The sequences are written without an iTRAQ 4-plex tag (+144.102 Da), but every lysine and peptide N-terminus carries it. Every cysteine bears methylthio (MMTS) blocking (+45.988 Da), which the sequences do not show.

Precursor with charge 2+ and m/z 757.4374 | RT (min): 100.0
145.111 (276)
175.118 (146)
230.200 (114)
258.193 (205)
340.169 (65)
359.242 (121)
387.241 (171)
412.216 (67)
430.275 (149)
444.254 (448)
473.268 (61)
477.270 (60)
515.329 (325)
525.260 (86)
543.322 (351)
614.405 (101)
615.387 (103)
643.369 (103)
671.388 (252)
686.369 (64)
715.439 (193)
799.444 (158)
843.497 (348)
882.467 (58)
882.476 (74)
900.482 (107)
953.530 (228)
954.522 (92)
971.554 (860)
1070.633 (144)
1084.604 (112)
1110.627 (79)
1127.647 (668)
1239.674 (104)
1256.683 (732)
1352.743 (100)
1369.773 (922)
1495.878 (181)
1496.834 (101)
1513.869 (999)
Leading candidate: LEGVQQTAIAALR [0.99]
Monoisotopic mass: 1512.8746 Da
Error: -9.5 ppm
Bond coverage: 10 of 12
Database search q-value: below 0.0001
Protein: PTS sugar transporter subunit IIA (DN052_11365, A0A2W1KNY8)
Residues: 68-80
Taxon: Acidithiobacillus ferrooxidans
Explained peaks: 175.118 is y1 | 359.242 is y3 | 430.275 is y4 | 614.405 is y6 | 715.439 is y7 | 843.497 is y8 | 971.554 is y9 | 1070.633 is y10 | 1127.647 is y11 | 1256.683 is y12 | 258.193 is b1 | 387.241 is b2 | 444.254 is b3 | 543.322 is b4 | 671.388 is b5 | 799.444 is b6 | 900.482 is b7 | 1084.604 is b9 | 954.522 is y9-NH3 | 477.270 is y9-H2O++ | 1110.627 is y11-NH3 | 1239.674 is y12-NH3 | 882.476 is b7-H2O | 953.530 is b8-H2O | 230.200 is a1 | 515.329 is a4 | 1513.869 is precursor

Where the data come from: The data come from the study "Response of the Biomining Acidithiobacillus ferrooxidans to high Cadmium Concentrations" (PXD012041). Organism of origin: Acidithiobacillus ferrooxidans ATCC 53993. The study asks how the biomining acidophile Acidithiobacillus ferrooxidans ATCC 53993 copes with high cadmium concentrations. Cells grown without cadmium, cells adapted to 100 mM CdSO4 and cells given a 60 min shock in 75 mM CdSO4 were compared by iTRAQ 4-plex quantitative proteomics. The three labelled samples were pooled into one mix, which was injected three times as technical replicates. Cells washed, sonicated; proteins precipitated, reduced (TCEP), alkylated (MMTS), trypsin-digested, iTRAQ 4-plex labelled (114 control, 115 adapted 100 mM CdSO4, 116 75 mM CdSO4 shock), pooled; nanoLC C18 250 min gradient, TripleTOF 5600 IDA. The protein sample was treated with trypsin for digestion. MS instrument: TripleTOF 5600.